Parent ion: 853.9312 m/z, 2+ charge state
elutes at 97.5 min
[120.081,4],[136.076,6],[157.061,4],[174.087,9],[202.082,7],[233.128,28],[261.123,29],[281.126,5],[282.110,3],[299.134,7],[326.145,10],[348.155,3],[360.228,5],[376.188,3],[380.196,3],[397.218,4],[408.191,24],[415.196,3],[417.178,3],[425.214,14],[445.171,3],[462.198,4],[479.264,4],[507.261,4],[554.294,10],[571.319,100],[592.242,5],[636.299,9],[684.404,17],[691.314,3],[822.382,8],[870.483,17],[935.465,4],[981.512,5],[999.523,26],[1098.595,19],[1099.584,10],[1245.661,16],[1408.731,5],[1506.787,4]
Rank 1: NSPYFVEWIPNNVK
Probability: 99%
Modified residues: none
Elemental formula: C81H115N19O22
Precursor mass error: +0.8 ppm
Intensity explained: 92%
Bond coverage: 9 of 13
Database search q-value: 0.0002
Neutral mass: 1705.848 Da
Residues the ladder does not order: N1-S2, P10-N11, N12-K14
Marked peaks: {"360.228": "y3", "571.319": "y5", "684.404": "y6", "870.483": "y7", "999.523": "y8", "1098.595": "y9", "1245.661": "y10", "1408.731": "y11", "202.082": "b2", "299.134": "b3", "462.198": "b4", "554.294": "y5-NH3", "981.512": "y8-H2O", "281.126": "b3-H2O", "282.110": "b3-NH3", "445.171": "b4-NH3", "592.242": "b5-NH3", "691.314": "b6-NH3", "174.087": "a2", "233.128": "internal PY-CO", "261.123": "internal PY", "326.145": "internal PNN", "348.155": "internal SPY", "376.188": "internal FVE", "408.191": "internal PYF", "415.196": "internal VEW", "425.214": "internal PNNV", "507.261": "internal PYFV", "636.299": "internal PYFVE", "822.382": "internal PYFVEW", "120.081": "immonium F", "136.076": "immonium Y"}

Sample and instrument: Enzyme used for proteolysis: trypsin. Measured on Q Exactive HF.